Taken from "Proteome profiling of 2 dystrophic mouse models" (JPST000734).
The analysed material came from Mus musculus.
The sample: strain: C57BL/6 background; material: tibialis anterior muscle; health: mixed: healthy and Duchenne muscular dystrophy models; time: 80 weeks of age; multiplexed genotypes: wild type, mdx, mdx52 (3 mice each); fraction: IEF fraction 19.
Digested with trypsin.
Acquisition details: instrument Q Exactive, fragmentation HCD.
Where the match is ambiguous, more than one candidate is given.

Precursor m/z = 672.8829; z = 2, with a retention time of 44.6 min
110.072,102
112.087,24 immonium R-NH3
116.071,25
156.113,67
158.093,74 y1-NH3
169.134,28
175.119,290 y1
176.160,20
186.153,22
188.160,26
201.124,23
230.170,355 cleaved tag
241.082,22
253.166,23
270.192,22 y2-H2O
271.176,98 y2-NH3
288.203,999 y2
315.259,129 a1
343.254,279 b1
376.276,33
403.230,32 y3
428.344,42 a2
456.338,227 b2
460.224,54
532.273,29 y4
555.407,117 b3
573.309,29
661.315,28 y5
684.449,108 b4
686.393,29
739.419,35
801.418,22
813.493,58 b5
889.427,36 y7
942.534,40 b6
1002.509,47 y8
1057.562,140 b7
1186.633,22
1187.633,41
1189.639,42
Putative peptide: (+229.16)-LIVEEEDLR
ID confidence: 99%
Formula: C56[13C]4H102N13[15N]O20 | Matched intensity: 83% | Cleavages seen: 8 of 8 | Protein: Titin (Ttn, A2ASS6) | Residues: 14516-14524 | Termini: one end was not made by the enzyme | Order not fixed by the main ion series: none